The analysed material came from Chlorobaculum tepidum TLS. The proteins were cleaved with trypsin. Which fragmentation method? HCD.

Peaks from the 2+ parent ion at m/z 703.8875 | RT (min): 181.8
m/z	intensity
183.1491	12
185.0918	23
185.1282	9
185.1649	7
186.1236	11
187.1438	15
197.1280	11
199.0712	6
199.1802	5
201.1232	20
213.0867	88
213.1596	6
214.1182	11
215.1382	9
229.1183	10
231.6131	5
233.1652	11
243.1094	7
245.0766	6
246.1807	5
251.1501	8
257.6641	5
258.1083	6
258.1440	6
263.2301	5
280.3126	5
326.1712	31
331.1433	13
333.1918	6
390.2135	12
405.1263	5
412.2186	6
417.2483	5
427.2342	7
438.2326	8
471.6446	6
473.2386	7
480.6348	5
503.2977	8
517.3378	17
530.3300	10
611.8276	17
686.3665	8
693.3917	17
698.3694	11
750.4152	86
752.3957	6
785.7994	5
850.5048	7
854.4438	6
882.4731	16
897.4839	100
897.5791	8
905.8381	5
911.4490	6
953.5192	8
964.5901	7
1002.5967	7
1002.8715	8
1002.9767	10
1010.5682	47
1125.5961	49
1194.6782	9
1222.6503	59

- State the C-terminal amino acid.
  R, that is, arginine.

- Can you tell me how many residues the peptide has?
  Peptide length = 12 residues.

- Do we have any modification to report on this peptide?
  No, none to report.

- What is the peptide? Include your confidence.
  AIPDIFGYLLER (0.99)

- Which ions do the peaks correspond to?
  185.0918 = int PD-CO; 185.1282 = b2; 201.1232 = int DI-CO; 213.0867 = int PD; 229.1183 = int DI; 326.1712 = int IPD; 417.2483 = y3; 473.2386 = int PDIF; 530.3300 = y4; 611.8276 = y10++; 693.3917 = y5; 750.4152 = y6; 897.4839 = y7; 1010.5682 = y8; 1125.5961 = y9; 1222.6503 = y10

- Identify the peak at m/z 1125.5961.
  The peak at m/z 1125.5961 belongs to y9, i.e. the last 9 residues (DIFGYLLER), charge 1+.

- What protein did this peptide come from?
  NadR/Ttd14 AAA domain-containing protein (CT0928, Q8KDW6), residues 91 to 102.

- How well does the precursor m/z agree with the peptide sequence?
  Error in ppm: -0.1 (calculated m/z 703.8876).